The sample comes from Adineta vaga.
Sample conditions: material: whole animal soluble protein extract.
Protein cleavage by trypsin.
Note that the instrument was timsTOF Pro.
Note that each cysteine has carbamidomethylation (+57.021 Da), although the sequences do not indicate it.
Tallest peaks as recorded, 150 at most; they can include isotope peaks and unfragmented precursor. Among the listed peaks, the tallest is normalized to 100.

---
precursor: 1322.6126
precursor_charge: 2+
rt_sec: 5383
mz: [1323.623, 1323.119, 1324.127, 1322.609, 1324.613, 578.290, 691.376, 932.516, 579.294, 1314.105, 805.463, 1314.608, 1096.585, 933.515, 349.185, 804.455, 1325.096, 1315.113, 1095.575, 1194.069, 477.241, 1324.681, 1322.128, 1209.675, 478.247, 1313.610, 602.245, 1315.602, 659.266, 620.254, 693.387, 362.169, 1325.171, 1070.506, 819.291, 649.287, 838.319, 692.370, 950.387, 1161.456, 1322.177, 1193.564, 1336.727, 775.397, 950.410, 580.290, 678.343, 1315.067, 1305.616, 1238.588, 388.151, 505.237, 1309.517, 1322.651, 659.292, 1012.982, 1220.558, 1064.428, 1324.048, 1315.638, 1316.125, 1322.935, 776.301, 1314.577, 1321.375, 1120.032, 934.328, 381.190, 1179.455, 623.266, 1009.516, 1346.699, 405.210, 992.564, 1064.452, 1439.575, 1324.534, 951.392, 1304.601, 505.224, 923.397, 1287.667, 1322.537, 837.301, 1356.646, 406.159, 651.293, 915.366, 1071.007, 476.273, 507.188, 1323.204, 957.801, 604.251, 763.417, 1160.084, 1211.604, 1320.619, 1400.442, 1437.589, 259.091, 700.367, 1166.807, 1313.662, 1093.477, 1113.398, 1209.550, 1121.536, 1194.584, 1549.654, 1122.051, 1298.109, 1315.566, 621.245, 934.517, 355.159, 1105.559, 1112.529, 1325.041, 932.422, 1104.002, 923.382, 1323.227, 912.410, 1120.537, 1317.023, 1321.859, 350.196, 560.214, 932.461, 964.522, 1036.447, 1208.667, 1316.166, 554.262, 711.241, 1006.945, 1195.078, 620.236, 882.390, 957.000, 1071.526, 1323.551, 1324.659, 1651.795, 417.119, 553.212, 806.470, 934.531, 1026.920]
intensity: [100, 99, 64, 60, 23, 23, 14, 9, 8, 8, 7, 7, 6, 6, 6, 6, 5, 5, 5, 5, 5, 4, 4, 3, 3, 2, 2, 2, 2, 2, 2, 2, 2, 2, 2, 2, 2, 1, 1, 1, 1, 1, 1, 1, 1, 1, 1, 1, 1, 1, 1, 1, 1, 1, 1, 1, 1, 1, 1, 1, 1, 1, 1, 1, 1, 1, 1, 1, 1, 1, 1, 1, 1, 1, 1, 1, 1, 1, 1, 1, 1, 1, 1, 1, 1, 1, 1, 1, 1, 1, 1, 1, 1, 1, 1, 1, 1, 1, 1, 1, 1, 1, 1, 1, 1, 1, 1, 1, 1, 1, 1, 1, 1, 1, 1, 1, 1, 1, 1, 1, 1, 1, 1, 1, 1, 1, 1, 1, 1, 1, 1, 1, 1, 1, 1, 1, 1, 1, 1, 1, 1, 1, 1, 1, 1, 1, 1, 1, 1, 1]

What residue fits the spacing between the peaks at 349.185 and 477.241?
Here the gap is 128.056, a match for glutamine (Q) with its residue mass of 128.059.

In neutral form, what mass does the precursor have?
It comes to 2643.211 Da, via (m/z − 1.00728) × 2.

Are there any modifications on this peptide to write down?
The answer is no.

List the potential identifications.
EEFVDGCLNDEQLYQLLTQSSR (confidence 99%)

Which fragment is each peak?
259.091 → b2
349.185 → y3
362.169 → internal-FVD
388.151 → b3-H2O
405.210 → internal-QLY
406.159 → b3
477.241 → y4
478.247 → y4 M+1
505.224 → b4
578.290 → y5
579.294 → y5 M+1
602.245 → b5-H2O
620.254 → b5
659.266 → b6-H2O
691.376 → y6
804.455 → y7
819.291 → b7-H2O
837.301 → b7
932.516 → y8
933.515 → y8 M+1
934.517 → y8 M+2
950.387 → b8
951.392 → b8 M+1
1012.982 → y17^2+
1064.428 → b9
1070.506 → y18^2+
1071.007 → y18^2+ M+1
1095.575 → y9
1096.585 → y9 M+1
1120.032 → y19^2+
1120.537 → y19^2+ M+1
1161.456 → b10-H2O
1179.455 → b10
1193.564 → y20^2+
1208.667 → y10
1313.610 → p-H2O^2+
1314.105 → p-NH3^2+
1314.608 → p-NH3^2+ M+1
1315.113 → p-NH3^2+ M+2
1322.609 → p^2+
1323.119 → p^2+ M+1
1336.727 → y11
1549.654 → b13

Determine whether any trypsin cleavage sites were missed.
No missed cleavages.

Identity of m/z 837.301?
Assignment for m/z 837.301: b7, i.e. the first 7 residues (EEFVDGC), charge 1+.